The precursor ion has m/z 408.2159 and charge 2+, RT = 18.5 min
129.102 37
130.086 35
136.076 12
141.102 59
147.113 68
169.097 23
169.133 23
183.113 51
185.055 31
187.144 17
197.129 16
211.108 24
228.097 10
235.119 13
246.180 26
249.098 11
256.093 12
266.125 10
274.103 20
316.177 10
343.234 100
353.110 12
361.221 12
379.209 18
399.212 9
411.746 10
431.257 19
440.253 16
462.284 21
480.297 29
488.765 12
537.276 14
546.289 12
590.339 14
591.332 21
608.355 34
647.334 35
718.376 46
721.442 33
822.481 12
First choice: PATDGQVK
Confidence in the match: 0.99
Mods: none
Calculated monoisotopic mass: 814.4185 Da
Precursor error: -1.5 ppm
Explained intensity: 41%
Bond coverage: 6 of 7
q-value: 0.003
Protein's organism: Escherichia coli
Termini: one end was not made by the enzyme
Identified fragments: 129.10 y1-H2O | 130.09 y1-NH3 | 141.10 a2 | 147.11 y1 | 169.10 b2 | 246.18 y2 | 256.09 TDG-H2O internal | 274.10 TDG internal | 399.21 p-H2O²⁺ | 431.26 y4 | 546.29 y5 | 647.33 y6 | 718.38 y7

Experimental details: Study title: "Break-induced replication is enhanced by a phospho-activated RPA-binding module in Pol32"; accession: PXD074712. Organisms in this study: Escherichia coli and Saccharomyces cerevisiae. Experimental condition: material: recombinant Trx-Pol32 RBM (aa 248-264) fusion protein expressed in E. coli; treatment: in vitro kinase reaction with TAP-tagged Rim11. Digestion protease: trypsin. Peptides were fragmented with HCD and the spectra were recorded on Orbitrap Exploris 480.